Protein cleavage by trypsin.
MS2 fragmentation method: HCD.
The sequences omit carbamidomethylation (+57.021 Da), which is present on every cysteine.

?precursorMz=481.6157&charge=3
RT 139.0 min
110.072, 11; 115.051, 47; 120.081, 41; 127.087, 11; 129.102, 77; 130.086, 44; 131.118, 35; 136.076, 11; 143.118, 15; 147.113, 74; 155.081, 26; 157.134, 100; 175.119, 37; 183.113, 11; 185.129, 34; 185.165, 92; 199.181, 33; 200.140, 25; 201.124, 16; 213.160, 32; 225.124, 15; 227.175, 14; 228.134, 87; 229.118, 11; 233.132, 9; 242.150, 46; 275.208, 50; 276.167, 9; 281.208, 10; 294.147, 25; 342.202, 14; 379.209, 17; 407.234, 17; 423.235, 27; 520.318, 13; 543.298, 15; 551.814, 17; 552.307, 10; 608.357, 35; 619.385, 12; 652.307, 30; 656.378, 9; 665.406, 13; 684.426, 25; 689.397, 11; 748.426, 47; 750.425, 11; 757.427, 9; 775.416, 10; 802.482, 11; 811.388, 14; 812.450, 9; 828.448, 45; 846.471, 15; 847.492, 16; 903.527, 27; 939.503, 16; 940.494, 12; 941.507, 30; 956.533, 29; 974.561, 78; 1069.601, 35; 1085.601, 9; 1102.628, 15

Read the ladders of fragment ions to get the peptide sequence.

Precursor: m/z 481.6157; charge: 3+; neutral mass: 1441.825 Da.

y ladder from the C-terminus, baseline water + proton = 19.018:
y1 147.113: +128.095 = K
y2 275.208: +128.095 = K
y? 689.397: +414.189 = a gap of unknown composition
y? 802.482: +113.085 = L/I
y? 903.527: +101.045 = T
y? 974.561: +71.034 = A
y? 1102.628: +128.067 = Q
Delta mass, final y ion to intact peptide (MH+): 340.20 = a gap of unknown composition

b series, read from the N-terminus, starting from a proton (1.007):
b? 115.051: +114.044 = a gap consistent with N, or G + G
b? 228.134: +113.083 = L/I

From b 228.134, y 1102.628 and the neutral mass: 113.08 = L/I

Combined: [114.044 Da]LLQATL[414.189 Da]KK. These steps give only the mass of each gap. Mass does not tell L from I, so L stands for either.

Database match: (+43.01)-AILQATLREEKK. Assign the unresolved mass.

- (+43.01)-A: calculated 114.043, observed 114.044
- REE: calculated 414.186, observed 414.189
Total: 1441.825 Da calculated, 1441.825 Da from the precursor.

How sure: high
Assignments:
| m/z | ion |
|---|---|
| 147.113 | y1 |
| 275.208 | y2 |
| 689.397 | y5 |
| 802.482 | y6 |
| 903.527 | y7 |
| 974.561 | y8 |
| 1102.628 | y9 |
| 551.814 | y9(2+) |
| 608.357 | y10(2+) |
| 115.051 | b1 |
| 228.134 | b2 |
| 129.102 | y1-H2O |
| 130.086 | y1-NH3 |
| 1085.601 | y9-NH3 |
| 543.298 | y9-NH3(2+) |
| 656.378 | y11-NH3(2+) |
| 200.140 | a2 |